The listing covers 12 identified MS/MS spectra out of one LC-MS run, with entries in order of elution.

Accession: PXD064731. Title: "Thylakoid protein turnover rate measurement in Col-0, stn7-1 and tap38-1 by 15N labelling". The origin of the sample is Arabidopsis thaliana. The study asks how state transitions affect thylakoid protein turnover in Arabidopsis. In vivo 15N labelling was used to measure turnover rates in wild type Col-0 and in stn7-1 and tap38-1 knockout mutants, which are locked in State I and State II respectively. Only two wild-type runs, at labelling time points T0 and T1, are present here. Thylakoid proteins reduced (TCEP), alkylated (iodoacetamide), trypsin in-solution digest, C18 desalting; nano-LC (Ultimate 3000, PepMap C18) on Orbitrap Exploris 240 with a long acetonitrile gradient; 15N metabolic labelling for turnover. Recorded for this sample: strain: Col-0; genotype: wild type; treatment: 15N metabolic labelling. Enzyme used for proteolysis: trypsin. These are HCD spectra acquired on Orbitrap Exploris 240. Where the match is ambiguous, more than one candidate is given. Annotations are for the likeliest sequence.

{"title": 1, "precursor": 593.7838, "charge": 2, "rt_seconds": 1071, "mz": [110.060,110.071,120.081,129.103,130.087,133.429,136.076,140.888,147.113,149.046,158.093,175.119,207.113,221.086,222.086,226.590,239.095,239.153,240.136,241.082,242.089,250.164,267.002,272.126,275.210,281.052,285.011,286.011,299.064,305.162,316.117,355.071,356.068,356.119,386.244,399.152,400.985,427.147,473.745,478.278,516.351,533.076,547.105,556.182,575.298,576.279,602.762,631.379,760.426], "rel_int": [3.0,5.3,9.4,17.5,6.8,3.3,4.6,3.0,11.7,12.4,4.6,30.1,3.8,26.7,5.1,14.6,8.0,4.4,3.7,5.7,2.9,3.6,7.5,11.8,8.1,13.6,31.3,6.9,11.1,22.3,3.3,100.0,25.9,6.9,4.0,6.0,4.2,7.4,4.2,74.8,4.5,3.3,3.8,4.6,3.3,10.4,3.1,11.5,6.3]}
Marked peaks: 129.103 is y_1-H2O, 147.113 is y_1, 631.379 is y_5, 275.210 is y_2, 427.147 is b_4, 130.087 is y_1-NH3, 760.426 is y_6, 399.152 is a_4, 241.082 is b_2, 516.351 is y_4, 473.745 is y_8^2, 386.244 is y_3-NH3
Peptide candidates: {"[Gln->pyro-Glu]-QEDAEDLQKK": "fairly confident"}
Modified residues: cyclisation to pyroglutamate on the N-terminus
Formula: C49H79N13O21
Share of listed intensity explained: 16%
Stretches of unproven order: Q1-E2, D3-A4, L7-Q8

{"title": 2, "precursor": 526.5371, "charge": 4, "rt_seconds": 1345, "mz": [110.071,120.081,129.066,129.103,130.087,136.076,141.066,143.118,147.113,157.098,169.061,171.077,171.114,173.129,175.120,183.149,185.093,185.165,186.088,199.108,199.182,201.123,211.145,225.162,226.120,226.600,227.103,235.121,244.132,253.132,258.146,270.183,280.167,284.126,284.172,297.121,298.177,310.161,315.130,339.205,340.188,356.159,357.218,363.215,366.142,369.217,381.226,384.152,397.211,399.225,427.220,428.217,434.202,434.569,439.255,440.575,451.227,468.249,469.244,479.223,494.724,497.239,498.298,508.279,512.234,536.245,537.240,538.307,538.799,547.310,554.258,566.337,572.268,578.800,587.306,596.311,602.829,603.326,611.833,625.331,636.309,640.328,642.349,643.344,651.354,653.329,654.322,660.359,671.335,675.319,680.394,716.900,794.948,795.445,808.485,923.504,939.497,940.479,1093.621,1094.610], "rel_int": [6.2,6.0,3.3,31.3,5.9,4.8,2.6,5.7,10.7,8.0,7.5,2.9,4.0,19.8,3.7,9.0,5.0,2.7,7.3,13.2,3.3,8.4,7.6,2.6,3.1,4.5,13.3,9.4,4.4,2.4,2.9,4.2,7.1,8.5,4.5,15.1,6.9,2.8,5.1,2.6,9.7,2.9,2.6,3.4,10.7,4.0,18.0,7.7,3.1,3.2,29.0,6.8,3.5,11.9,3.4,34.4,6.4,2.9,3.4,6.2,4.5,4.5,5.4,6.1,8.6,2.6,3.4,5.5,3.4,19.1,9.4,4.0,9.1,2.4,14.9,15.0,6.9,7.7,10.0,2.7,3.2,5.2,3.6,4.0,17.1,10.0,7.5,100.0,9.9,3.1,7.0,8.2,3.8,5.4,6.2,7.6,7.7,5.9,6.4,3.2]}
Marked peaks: 660.359 is y_12^2, 440.575 is y_12^3, 129.103 is y_1-H2O, 173.129 is int SI-CO, 547.310 is y_10^2, 381.226 is y_3, 651.354 is y_12-H2O^2, 297.121 is b_3-H2O, 227.103 is int PE, 199.108 is int PE-CO, 147.113 is y_1, 611.833 is y_11^2, 653.329 is b_7-H2O, 671.335 is b_7, 340.188 is int IPE, 554.258 is b_6-H2O, 235.121 is int PH, 572.268 is b_6, 183.149 is int IP-CO, 512.234 is int PEGID, 284.126 is int PEG, 201.123 is int SI, 716.900 is y_13^2, 157.098 is int GV, 603.326 is y_11-NH3^2, 384.152 is b_4-H2O, 211.145 is int IP, 923.504 is y_8, 169.061 is b_2-H2O, 186.088 is int GQ, 680.394 is y_6, 602.829 is y_11-H2O^2, 1093.621 is y_10, 808.485 is y_7, 110.071 is immonium H, 130.087 is y_1-NH3, 143.118 is int IG-CO, 538.307 is y_10-H2O^2, 795.445 is y_15^2 13C, 640.328 is int PEGIDK, 315.130 is b_3, 497.239 is b_5-H2O, 284.172 is y_2, 244.132 is int DK, 270.183 is int IGV, 171.114 is int IG, 643.344 is a_7, 566.337 is y_5, 794.948 is y_15^2, 439.255 is int VIPE, 538.799 is y_10-NH3^2, 363.215 is y_3-H2O, 397.211 is int IPEG, 258.146 is int SIG
Peptide candidates: {"EGQSIGVIPEGIDKNGKPHK": "confident"}
Modified residues: none
Formula: C91H151N27O30
Share of listed intensity explained: 69%
Stretches of unproven order: E1-Q3, S4-I5, G11-I12, G16-K17

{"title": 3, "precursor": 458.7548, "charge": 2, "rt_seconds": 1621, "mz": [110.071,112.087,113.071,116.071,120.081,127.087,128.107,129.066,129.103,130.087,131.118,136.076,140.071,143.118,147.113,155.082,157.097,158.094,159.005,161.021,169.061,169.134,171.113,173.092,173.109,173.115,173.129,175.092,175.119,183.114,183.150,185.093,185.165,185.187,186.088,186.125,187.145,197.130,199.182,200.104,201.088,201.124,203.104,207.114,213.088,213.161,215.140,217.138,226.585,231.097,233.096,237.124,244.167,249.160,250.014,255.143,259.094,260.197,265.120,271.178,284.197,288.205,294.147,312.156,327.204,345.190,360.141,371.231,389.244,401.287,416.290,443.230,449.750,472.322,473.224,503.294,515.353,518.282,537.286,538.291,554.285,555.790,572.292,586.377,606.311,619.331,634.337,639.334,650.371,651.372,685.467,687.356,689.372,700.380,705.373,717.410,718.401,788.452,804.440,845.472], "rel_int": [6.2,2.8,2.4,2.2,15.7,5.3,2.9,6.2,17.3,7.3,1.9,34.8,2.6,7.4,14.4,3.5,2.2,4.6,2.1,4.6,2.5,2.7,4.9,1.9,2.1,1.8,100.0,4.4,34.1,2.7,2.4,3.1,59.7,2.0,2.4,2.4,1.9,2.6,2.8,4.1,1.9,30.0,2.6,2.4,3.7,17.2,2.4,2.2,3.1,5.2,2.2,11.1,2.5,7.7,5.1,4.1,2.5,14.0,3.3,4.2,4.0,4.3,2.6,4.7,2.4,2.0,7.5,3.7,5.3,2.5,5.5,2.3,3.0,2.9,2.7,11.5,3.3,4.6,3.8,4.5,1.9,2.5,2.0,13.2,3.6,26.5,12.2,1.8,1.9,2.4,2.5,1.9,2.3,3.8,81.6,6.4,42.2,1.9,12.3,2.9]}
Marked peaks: 175.119 is y_1, 586.377 is y_5, 717.410 is y_6, 129.066 is b_2, 158.094 is y_1-NH3, 288.205 is y_2, 271.178 is y_2-NH3, 200.104 is b_3, 700.380 is y_6-NH3, 449.750 is prec-H2O^2, 845.472 is y_8, 472.322 is y_4, 112.087 is immonium R-NH3, 401.287 is y_3, 788.452 is y_7
Peptide candidates: {"AGAMNALIR": "fairly confident"}
Modified residues: none
Formula: C38H69N13O11S
Share of listed intensity explained: 12%
Stretches of unproven order: none

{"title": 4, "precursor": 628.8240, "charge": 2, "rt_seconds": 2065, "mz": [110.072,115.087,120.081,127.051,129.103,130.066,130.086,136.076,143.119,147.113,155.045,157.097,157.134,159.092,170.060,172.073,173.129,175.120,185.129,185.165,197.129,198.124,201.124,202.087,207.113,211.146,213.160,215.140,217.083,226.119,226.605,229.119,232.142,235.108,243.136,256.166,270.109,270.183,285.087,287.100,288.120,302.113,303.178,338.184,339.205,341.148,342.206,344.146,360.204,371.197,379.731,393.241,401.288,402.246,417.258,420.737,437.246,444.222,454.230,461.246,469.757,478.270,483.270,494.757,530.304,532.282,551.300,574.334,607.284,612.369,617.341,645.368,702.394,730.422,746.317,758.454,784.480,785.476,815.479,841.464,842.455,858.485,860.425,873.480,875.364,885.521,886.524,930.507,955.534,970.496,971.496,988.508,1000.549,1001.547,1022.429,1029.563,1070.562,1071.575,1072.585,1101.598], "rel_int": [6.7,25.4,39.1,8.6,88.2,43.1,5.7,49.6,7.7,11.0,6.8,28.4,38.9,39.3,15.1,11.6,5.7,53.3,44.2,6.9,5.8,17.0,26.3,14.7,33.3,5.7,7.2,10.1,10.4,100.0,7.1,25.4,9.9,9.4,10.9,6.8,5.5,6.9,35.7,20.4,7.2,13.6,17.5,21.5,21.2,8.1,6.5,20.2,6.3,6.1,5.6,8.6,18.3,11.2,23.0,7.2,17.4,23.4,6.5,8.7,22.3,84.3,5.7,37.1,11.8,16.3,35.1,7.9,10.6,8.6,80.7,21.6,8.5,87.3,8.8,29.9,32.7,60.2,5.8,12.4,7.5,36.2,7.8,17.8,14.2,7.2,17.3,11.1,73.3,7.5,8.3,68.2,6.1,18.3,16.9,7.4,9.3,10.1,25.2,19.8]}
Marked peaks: 730.422 is y_7, 478.270 is y_9^2, 617.341 is y_6, 955.534 is y_9, 175.120 is y_1, 159.092 is immonium W, 858.485 is y_8, 469.757 is y_9-NH3^2, 339.205 is int PQI, 303.178 is y_3, 302.113 is b_2, 841.464 is y_8-NH3, 530.304 is y_5, 402.246 is y_4, 232.142 is y_2, 1070.562 is y_10, 341.148 is int DPQ, 420.737 is y_8-H2O^2, 454.230 is int DPQI
Peptide candidates: {"WDPQISQVAGR": "confident"}
Modified residues: none
Formula: C55H85N17O17
Share of listed intensity explained: 28%
Stretches of unproven order: none
Apparently also in the isolation window: LAADTPLLTGQR, 2+, precursor 628.36. Ions: 185.129 is b_2, 256.166 is b_3, 461.246 is y_4, 574.334 is y_5, 885.521 is y_8, 1000.549 is y_9, 1071.575 is y_10

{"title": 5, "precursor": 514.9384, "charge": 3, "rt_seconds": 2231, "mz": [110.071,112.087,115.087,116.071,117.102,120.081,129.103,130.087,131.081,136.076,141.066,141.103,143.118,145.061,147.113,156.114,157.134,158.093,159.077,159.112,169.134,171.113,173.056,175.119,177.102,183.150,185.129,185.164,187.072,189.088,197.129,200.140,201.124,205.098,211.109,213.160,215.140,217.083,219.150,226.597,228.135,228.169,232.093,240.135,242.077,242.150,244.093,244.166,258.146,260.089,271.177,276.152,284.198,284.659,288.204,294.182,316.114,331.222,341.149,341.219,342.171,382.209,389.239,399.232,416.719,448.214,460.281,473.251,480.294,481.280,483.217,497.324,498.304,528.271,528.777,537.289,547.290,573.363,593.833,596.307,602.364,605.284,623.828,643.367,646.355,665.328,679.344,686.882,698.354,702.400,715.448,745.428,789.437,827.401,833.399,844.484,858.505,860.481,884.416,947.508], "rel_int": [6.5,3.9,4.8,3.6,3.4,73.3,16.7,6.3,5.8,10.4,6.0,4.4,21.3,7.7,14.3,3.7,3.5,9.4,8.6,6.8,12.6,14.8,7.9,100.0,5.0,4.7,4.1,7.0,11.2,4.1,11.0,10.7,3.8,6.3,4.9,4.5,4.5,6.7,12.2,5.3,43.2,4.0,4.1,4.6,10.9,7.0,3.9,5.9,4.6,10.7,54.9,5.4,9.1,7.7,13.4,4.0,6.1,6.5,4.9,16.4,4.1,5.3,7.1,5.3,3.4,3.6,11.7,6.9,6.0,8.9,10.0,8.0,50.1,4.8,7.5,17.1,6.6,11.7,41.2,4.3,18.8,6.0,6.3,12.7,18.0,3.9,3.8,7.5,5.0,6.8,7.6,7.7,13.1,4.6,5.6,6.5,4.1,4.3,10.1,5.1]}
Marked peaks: 129.103 is y_1-H2O, 147.113 is y_1, 789.437 is y_7, 460.281 is y_4, 573.363 is y_5, 483.217 is b_4, 389.239 is y_3, 702.400 is y_6, 130.087 is y_1-NH3, 276.152 is y_2, 947.508 is y_9, 258.146 is y_2-H2O, 240.135 is b_2, 596.307 is b_5, 860.481 is y_8, 342.171 is b_6^2, 665.328 is b_6-H2O
Peptide candidates: {"[Gln->pyro-Glu]-QKNEISASELALEK": "fairly confident"}
Modified residues: cyclisation to pyroglutamate on the N-terminus
Formula: C66H111N17O25
Share of listed intensity explained: 13%
Stretches of unproven order: Q1-K2, N3-E4

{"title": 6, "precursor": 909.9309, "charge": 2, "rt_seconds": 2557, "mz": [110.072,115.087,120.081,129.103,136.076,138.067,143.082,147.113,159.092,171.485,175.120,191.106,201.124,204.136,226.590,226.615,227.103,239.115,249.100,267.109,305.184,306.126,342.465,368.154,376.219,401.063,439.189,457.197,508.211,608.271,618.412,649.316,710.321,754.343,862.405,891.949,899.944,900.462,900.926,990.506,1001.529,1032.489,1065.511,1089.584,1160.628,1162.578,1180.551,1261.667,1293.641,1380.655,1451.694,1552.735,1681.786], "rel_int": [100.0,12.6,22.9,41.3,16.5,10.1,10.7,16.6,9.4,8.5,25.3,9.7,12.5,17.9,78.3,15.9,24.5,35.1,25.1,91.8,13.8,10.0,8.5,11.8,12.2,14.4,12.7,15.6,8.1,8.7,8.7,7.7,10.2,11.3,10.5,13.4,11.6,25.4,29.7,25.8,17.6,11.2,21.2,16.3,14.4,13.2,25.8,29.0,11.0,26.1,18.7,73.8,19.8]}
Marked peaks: 110.072 is immonium H, 267.109 is b_2, 1552.735 is y_14, 239.115 is a_2, 900.926 is prec-H2O^2, 1380.655 is y_12, 175.120 is y_1, 249.100 is b_2-H2O, 120.081 is immonium F, 1681.786 is y_15, 1451.694 is y_13, 439.189 is b_4, 368.154 is b_3, 159.092 is immonium W
Peptide candidates: {"HETADINTFSWGVADR": "fairly confident"}
Modified residues: none
Formula: C79H115N23O27
Share of listed intensity explained: 44%
Stretches of unproven order: D5-D15

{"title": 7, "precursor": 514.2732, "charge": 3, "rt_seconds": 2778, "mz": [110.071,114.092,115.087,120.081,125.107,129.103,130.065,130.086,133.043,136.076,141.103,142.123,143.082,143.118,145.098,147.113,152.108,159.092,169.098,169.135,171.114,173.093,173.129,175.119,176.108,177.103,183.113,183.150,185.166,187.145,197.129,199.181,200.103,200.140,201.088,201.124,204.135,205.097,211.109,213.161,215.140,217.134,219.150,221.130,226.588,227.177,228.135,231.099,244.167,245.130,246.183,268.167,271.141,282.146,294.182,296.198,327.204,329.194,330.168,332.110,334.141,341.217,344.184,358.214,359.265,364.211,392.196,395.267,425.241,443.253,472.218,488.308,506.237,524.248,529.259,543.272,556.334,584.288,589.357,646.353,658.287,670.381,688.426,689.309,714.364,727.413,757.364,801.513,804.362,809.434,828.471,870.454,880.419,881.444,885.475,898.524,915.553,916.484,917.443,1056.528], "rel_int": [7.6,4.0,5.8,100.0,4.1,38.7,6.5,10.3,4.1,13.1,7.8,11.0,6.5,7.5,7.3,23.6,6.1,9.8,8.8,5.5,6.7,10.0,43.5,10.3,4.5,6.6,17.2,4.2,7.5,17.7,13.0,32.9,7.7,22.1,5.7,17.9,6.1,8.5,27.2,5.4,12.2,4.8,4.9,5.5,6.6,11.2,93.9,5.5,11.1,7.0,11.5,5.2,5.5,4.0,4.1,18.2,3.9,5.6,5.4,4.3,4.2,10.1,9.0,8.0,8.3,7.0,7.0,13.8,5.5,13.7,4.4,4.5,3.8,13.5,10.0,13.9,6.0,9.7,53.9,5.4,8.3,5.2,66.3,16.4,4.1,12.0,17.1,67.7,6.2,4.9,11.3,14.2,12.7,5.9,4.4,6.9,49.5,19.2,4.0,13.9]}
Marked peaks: 129.103 is y_1-H2O, 147.113 is y_1, 187.145 is a_2, 757.364 is y_7, 870.454 is y_8, 1056.528 is y_9, 197.129 is b_2-H2O, 215.140 is b_2, 130.086 is y_1-NH3, 529.259 is y_5, 159.092 is immonium W, 584.288 is y_10-NH3^2, 110.071 is immonium H, 392.196 is y_4, 204.135 is y_2, 268.167 is b_3-H2O, 714.364 is y_13^2
Peptide candidates: {"LTAAQWLVEHGMGK": "fairly confident"}
Modified residues: none
Formula: C69H109N19O19S
Share of listed intensity explained: 16%
Stretches of unproven order: A3-Q5, V8-E9, G11-M12
Apparently also in the isolation window: INIVTEIVK, 2+, precursor 514.82. Ions: 228.135 is b_2, 246.183 is y_2, 341.217 is b_3, 359.265 is y_3, 488.308 is y_4, 589.357 is y_5, 670.381 is b_6, 688.426 is y_6, 801.513 is y_7, 915.553 is y_8

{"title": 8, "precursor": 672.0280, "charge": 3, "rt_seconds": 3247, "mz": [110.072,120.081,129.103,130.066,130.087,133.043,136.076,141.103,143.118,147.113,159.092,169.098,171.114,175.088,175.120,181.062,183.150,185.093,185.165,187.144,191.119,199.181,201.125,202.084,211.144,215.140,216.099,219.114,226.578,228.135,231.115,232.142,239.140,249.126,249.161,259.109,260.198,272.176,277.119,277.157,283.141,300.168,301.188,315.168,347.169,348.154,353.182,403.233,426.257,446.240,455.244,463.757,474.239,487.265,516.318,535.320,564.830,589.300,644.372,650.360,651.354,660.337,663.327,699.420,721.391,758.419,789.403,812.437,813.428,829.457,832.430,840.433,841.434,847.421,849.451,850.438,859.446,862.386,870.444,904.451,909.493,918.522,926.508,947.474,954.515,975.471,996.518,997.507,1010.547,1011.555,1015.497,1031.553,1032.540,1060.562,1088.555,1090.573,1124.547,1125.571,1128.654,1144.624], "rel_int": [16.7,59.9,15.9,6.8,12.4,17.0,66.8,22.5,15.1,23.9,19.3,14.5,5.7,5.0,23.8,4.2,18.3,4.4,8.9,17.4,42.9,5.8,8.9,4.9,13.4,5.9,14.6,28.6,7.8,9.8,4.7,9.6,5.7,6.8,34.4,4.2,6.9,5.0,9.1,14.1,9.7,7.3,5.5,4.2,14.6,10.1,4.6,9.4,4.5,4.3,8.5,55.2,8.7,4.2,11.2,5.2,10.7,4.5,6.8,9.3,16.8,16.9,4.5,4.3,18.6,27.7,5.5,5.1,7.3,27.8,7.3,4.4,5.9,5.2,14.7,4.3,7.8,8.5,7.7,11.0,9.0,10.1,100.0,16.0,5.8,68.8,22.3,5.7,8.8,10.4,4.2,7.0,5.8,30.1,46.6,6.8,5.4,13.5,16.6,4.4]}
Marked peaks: 926.508 is y_8, 975.471 is b_8, 120.081 is immonium F, 463.757 is y_8^2, 1088.555 is b_9, 1060.562 is a_9, 829.457 is y_7, 758.419 is y_6, 175.120 is y_1, 159.092 is immonium W, 947.474 is a_8, 516.318 is y_4, 283.141 is int PAN, 403.233 is y_3, 909.493 is y_8-NH3, 455.244 is y_8-NH3^2, 300.168 is b_2, 644.372 is y_5, 847.421 is b_6, 812.437 is y_7-NH3, 272.176 is a_2
Peptide candidates: {"LWDRFEGALPANQLVER": "confident"}
Modified residues: none
Formula: C91H140N26O26
Share of listed intensity explained: 39%
Stretches of unproven order: L1-W2, D3-E6, G7-A8, V15-E16

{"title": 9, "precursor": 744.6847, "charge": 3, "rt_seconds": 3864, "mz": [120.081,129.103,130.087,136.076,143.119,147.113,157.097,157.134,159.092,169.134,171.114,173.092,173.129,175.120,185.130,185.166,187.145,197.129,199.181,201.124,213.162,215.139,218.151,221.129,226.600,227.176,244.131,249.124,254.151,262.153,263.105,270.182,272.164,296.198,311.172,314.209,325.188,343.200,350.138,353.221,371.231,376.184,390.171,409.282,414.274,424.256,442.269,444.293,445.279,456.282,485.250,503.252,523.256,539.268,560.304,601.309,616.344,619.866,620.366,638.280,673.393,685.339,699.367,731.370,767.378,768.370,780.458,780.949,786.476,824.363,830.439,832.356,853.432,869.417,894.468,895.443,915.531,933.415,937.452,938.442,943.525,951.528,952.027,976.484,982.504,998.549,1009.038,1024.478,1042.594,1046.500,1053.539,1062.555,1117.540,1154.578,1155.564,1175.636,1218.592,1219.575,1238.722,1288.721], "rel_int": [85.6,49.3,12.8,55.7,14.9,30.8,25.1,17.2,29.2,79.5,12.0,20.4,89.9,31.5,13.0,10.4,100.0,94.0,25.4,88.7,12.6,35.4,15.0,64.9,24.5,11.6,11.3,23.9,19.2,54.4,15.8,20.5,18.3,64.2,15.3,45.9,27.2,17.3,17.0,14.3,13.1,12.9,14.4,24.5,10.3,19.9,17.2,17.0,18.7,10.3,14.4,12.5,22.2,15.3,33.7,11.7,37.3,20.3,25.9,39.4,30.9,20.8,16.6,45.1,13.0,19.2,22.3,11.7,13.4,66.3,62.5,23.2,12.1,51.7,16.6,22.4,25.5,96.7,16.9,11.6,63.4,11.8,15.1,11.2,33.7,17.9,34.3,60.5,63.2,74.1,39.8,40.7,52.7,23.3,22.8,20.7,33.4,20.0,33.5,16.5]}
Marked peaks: 120.081 is immonium F, 824.363 is y_6, 1024.478 is y_8, 136.076 is immonium Y, 129.103 is y_1-H2O, 638.280 is y_5, 147.113 is y_1, 159.092 is immonium W, 523.256 is y_4, 937.452 is y_7, 699.367 is b_6, 539.268 is b_9^2, 376.184 is y_3, 130.087 is y_1-NH3, 244.131 is b_2, 976.484 is b_8
Peptide candidates: {"DKLINDYNTMSIWDFNDK": "confident"}
Modified residues: none
Formula: C99H146N24O33S
Share of listed intensity explained: 17%
Stretches of unproven order: D1-K2, L3-D6, Y7-N8, N16-D17

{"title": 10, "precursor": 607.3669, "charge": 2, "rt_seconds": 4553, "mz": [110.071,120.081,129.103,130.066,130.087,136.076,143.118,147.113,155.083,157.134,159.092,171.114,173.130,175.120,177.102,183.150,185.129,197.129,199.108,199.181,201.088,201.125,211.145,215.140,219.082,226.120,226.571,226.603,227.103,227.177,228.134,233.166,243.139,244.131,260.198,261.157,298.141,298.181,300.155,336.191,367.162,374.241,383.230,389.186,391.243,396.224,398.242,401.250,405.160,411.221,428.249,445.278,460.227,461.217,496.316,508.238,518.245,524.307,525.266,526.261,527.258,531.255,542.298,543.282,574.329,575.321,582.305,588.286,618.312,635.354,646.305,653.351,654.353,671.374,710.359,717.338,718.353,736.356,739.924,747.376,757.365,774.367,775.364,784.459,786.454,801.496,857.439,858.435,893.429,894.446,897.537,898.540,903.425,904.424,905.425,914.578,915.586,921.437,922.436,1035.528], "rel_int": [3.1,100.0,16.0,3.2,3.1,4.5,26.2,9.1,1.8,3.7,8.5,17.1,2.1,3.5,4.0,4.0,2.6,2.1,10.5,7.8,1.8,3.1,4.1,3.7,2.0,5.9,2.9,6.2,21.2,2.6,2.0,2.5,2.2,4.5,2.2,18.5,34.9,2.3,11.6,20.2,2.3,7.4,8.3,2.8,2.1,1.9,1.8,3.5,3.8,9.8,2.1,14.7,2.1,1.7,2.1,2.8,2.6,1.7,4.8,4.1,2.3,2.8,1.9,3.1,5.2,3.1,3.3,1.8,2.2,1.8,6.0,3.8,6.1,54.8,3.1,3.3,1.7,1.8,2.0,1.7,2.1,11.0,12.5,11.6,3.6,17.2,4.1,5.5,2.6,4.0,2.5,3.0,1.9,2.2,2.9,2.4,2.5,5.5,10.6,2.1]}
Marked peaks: 143.118 is a_2, 801.496 is y_7, 171.114 is b_2, 129.103 is y_1-H2O, 300.155 is b_3, 784.459 is y_7-NH3, 147.113 is y_1, 574.329 is y_5-NH3, 401.250 is y_7^2, 130.087 is y_1-NH3, 915.586 is y_8 13C, 914.578 is y_8, 260.198 is y_2, 391.243 is y_3
Peptide candidates: {"GLELPLSLMLK": "confident"}
Modified residues: none
Formula: C56H100N12O15S
Share of listed intensity explained: 19%
Stretches of unproven order: G1-L2, P5-L8
Apparently also in the isolation window: WAM[Oxidation]LGAAGFIIPEALNK, 3+, precursor 606.66. Ions: 261.157 is y_2, 374.241 is y_3, 405.160 is b_3, 445.278 is y_4, 518.245 is b_4, 646.305 is b_6, 671.374 is y_6, 717.338 is b_7, 774.367 is b_8, 921.437 is b_9

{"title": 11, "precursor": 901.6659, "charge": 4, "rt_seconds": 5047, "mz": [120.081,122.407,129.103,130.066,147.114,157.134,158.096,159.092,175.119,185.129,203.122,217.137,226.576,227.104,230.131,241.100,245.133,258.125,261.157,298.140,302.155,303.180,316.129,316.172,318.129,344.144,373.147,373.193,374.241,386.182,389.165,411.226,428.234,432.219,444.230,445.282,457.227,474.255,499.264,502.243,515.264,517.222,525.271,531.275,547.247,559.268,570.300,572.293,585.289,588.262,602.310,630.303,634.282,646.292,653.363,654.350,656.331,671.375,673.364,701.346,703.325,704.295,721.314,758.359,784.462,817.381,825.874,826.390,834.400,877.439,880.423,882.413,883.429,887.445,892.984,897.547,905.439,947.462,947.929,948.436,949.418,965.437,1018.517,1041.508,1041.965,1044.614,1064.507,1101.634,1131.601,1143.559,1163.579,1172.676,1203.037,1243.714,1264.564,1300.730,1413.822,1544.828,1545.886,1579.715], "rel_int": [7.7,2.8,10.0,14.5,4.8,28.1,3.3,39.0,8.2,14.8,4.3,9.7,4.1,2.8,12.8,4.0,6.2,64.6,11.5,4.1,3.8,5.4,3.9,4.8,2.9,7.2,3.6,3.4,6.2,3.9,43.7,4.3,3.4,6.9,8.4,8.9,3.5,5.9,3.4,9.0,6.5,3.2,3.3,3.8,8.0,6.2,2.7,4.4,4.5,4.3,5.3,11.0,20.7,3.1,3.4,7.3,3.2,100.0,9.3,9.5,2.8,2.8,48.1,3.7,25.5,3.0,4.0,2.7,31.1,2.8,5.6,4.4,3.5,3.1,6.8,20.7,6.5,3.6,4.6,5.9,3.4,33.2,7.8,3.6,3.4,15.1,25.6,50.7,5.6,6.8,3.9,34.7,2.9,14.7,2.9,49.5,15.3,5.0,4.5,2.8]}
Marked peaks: 721.314 is y_6, 159.092 is immonium W, 965.437 is y_8, 834.400 is y_7, 157.134 is a_2, 1064.507 is y_9, 634.282 is y_5, 185.129 is b_2, 175.119 is y_1, 547.247 is y_4, 120.081 is immonium F, 432.219 is y_3, 948.436 is b_16^2 13C, 303.180 is y_2, 316.172 is b_3, 947.929 is b_16^2, 882.413 is b_15^2, 825.874 is b_14^2, 1163.579 is y_10, 1041.965 is y_18^2, 646.292 is b_6, 817.381 is y_7-NH3, 1264.564 is b_11, 704.295 is y_6-NH3
Peptide candidates: {"AIMSNEEFDNLKEELMWEGSSVVMLSSDEQR": "confident"}
Modified residues: none
Formula: C152H239N39O56S3
Share of listed intensity explained: 29%
Stretches of unproven order: A1-I2, S4-E6, E7-L11, K12-E13, W17-S21
Apparently also in the isolation window: WAMLGAAGFIIPEALNK, 2+, precursor 901.49. Ions: 147.114 is y_1, 258.125 is b_2, 261.157 is y_2, 374.241 is y_3, 389.165 is b_3, 445.282 is y_4, 559.268 is b_5, 671.375 is y_6, 701.346 is b_7, 784.462 is y_7, 897.547 is y_8, 905.439 is b_9, 1018.517 is b_10, 1044.614 is y_9, 1101.634 is y_10, 1131.601 is b_11, 1172.676 is y_11, 1243.714 is y_12, 1300.730 is y_13, 1413.822 is y_14

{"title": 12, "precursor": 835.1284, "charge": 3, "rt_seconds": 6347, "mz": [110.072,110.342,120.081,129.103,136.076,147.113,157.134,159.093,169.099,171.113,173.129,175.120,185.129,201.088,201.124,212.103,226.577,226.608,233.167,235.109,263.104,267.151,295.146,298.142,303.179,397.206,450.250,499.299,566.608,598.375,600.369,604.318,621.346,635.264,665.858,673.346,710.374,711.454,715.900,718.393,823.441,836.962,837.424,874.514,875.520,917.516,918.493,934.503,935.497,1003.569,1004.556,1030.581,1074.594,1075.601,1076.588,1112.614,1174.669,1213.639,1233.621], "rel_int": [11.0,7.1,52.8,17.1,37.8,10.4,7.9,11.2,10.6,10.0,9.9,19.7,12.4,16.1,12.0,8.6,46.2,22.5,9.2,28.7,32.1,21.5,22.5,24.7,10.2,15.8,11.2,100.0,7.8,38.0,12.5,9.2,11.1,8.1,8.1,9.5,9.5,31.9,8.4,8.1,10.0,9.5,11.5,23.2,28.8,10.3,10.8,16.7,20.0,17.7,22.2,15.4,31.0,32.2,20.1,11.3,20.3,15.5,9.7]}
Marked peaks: 499.299 is y_4, 120.081 is immonium F, 598.375 is y_5, 136.076 is immonium Y, 1075.601 is y_9 13C, 711.454 is y_6, 1074.594 is y_9, 298.142 is int AEP, 874.514 is y_7, 295.146 is b_2, 267.151 is a_2, 175.120 is y_1, 1003.569 is y_8, 934.503 is b_8, 201.088 is int AE, 1213.639 is b_11-H2O, 185.129 is int LA, 621.346 is b_5, 169.099 is int PA, 171.113 is int VA, 604.318 is b_5-NH3, 212.103 is int PN, 157.134 is int LA-CO
Peptide candidates: {"FFINVLAEPAEVVAEYLVPNIR": "fairly confident"}
Modified residues: none
Formula: C119H183N27O32
Share of listed intensity explained: 52%
Stretches of unproven order: I3-V5, L6-E8, P9-V13, P19-I21